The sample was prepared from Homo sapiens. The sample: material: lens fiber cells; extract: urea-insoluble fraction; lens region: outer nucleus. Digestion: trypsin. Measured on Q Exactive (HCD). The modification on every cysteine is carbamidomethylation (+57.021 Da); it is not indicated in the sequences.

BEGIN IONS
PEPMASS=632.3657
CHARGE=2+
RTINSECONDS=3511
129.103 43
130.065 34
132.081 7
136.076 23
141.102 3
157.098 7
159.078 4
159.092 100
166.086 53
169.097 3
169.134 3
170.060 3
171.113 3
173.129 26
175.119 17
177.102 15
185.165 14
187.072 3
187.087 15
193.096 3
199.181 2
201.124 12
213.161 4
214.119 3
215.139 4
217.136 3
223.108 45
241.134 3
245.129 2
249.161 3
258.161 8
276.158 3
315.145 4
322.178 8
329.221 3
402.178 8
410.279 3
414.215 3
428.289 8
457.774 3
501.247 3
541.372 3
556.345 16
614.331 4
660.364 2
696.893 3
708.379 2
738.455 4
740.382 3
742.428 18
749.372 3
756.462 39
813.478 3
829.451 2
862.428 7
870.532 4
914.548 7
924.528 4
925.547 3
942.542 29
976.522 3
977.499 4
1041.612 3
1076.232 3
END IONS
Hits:
1) SLKVLSGAWVGF - 0.99
Elemental formula: C61H94N14O15; Monoisotopic mass: 1262.7023 Da; Share of listed intensity explained: 63%; Bond coverage: 8 of 11; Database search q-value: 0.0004; Species: Homo sapiens; Order not shown by the fragments: S1-L2, S6-A8
Matched peaks: int VG-CO 129.103 | int VG 157.098 | imm W 159.092 | y1 166.086 | a2 173.129 | int VL-CO 185.165 | b2 201.124 | int VL 213.161 | y2 223.108 | int GAW 315.145 | y3 322.178 | b3 329.221 | int SGAW 402.178 | b4-H2O 410.279 | int GAWV 414.215 | b4 428.289 | b5 541.372 | b8-H2O 738.455 | b8 756.462 | a9 914.548 | b9-H2O 924.528 | b9 942.542 | b10 1041.612